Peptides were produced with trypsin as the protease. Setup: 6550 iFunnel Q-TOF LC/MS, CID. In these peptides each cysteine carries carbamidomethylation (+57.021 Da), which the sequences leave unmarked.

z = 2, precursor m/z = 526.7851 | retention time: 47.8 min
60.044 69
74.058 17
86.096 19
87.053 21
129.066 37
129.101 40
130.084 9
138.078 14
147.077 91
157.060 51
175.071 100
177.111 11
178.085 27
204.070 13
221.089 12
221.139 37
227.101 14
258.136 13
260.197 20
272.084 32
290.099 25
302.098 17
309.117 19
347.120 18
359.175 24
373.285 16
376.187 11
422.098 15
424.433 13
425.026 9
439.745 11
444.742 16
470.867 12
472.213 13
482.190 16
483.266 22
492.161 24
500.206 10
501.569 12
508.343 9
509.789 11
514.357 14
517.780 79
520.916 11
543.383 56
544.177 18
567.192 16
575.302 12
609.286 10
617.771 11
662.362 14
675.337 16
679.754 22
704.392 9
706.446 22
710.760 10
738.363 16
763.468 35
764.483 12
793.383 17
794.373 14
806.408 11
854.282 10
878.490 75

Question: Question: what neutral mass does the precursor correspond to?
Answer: With 1.00728 as the proton mass, (m/z − 1.00728) × 2 = 1051.556 Da.

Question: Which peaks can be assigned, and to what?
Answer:
mz,ion
175.071,b2
147.077,a2
517.780,parent-H2O(2+)
878.490,y8
60.044,a1
543.383,y5
157.060,b2-H2O
129.101,y1-H2O
763.468,y7
272.084,b3-H2O
290.099,b3
483.266,y9(2+)
706.446,y6
260.197,y2
86.096,Imm-L/I
347.120,b4
793.383,b8
373.285,y3
221.089,internal-GY
439.745,y8(2+)
130.084,y1-NH3

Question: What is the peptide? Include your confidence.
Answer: {"SSDGYGILIK": "secure"}